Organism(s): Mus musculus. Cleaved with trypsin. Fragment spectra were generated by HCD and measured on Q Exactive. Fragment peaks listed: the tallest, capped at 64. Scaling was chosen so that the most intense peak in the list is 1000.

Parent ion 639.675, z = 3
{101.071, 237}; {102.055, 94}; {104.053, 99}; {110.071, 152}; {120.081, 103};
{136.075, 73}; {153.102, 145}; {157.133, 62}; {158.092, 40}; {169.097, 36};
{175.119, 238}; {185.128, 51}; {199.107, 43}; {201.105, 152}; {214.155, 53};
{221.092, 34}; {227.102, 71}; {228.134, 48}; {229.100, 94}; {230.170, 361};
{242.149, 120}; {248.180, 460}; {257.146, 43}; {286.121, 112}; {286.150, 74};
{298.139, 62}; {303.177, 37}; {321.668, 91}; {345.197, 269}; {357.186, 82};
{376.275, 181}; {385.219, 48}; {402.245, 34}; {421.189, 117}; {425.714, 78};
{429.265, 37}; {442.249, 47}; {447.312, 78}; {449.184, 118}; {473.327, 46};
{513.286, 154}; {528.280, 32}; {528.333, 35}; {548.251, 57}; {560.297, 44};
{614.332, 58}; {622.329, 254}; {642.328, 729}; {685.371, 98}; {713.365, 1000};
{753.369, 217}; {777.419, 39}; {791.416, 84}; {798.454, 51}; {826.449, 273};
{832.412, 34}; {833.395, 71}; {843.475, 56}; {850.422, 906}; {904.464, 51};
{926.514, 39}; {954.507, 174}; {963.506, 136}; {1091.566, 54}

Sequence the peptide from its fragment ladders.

Precursor m/z = 639.675, charge = 3+, neutral mass = 1916.003 Da.

Starting from water plus a proton (19.018), the y series reads from the C-terminus:
y1 175.119: +156.101 = R
y2 303.177: +128.058 = Q
y3 402.245: +99.068 = V
y5 622.329: +220.084 = a mass that would fit G + Y
y6 753.369: +131.040 = M
y7 850.422: +97.053 = P
y8 963.506: +113.084 = L/I
y9 1091.566: +128.060 = Q
Remainder from the last y ion to MH+: 825.44 = a gap (residues unknown)

b series, N-terminal residue first, counted from a proton (1.007):
b1 345.197: +344.190 = D with the terminal +229.16
b2 442.249: +97.052 = P
b3 513.286: +71.037 = A
b4 642.328: +129.042 = E
b5 713.365: +71.037 = A
b6 826.449: +113.084 = L/I
b7 954.507: +128.058 = Q

Combined: [+229.1629]-DPAEALQLPM<220.084>VQR. These steps give only the mass of each gap. Leu and Ile weigh the same, so both are written L.

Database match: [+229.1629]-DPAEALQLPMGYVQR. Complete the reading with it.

220.084: GY, 220.085 by calculation
The peptide's calculated mass is 1916.003 Da.

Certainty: 99%
Peaks accounted for:
ion	m/z
Q immonium	101.071
E immonium	102.055
M immonium	104.053
Y immonium	136.075
internal AL-28	157.133
y1-17	158.092
internal PA	169.097
y1	175.119
internal AL	185.128
internal PM-28	201.105
internal LQ-28	214.155
internal GY	221.092
internal VQ	228.134
internal PM	229.100
whole tag	230.170
internal LQ	242.149
internal PMG	286.121
y2-17	286.150
internal PAE	298.139
y2	303.177
b1	345.197
y3-17	385.219
y3	402.245
y7^2+	425.714
b2	442.249
internal PMGY	449.184
b3	513.286
internal PMGYV	548.251
a4	614.332
y5	622.329
b4	642.328
a5	685.371
b5	713.365
y6	753.369
a6	798.454
b6	826.449
y7-17	833.395
y7	850.422
a7	926.514
b7	954.507
y8	963.506
y9	1091.566